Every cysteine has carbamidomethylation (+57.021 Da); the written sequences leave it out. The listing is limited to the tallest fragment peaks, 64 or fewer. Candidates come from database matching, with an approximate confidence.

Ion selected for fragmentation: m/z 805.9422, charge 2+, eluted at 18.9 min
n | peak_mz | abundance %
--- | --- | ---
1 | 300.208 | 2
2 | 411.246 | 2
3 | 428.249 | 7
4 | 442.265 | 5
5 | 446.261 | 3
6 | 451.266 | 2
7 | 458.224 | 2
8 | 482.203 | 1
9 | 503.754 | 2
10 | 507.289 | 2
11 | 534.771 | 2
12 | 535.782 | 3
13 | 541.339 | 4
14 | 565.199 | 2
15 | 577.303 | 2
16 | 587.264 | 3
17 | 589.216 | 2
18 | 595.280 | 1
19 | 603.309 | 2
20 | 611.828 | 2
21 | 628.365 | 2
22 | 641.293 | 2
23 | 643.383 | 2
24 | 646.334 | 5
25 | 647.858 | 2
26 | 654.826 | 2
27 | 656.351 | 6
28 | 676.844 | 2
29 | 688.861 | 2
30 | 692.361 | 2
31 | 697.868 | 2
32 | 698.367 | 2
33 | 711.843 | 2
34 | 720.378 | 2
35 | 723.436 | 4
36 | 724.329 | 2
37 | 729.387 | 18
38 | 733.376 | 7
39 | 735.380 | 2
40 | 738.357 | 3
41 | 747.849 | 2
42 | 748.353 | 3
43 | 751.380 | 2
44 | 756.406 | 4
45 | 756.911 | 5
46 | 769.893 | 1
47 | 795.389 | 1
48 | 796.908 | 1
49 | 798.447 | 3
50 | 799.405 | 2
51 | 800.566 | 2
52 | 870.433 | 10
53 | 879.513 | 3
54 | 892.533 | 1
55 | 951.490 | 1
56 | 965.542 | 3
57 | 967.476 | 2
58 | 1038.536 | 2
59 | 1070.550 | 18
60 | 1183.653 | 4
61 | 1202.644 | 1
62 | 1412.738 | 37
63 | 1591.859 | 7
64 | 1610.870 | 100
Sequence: VVTQITVHSAEGLEK [0.99]
Chemical formula: C70H119N19O24
Theoretical neutral mass: 1609.8675 Da
Explained intensity: 70%
Backbone bonds with an ion: 10 of 14
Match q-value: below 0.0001
Protein match: Calpain-6 (Capn6, O35646)
Residues: 516-530
Organism: Mus musculus
Fragment annotation: 428.249 (b4) | 442.265 (int. VTQI) | 446.261 (y4) | 451.266 (int. ITVH) | 535.782 (y10(2+)) | 541.339 (b5) | 603.309 (b12-17(2+)) | 611.828 (b12(2+)) | 646.334 (y6) | 656.351 (y12(2+)) | 697.868 (y13-18(2+)) | 698.367 (y13-17(2+)) | 723.436 (b7-18) | 733.376 (y7) | 756.406 (y14(2+)) | 756.911 (y14(2+) M+1) | 870.433 (y8) | 951.490 (y9-18) | 965.542 (b9) | 1070.550 (y10) | 1183.653 (y11) | 1412.738 (y13) | 1610.870 (prec)

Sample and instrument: The sample was prepared from Mus musculus. Sample conditions: material: bone marrow myeloma cells; treatment: immunoprecipitation with anti-YBX1 antibody; extract: YBX1 immunoprecipitate, in-gel trypsin digest. The protease used was trypsin. These are CID spectra acquired on Q Exactive HF.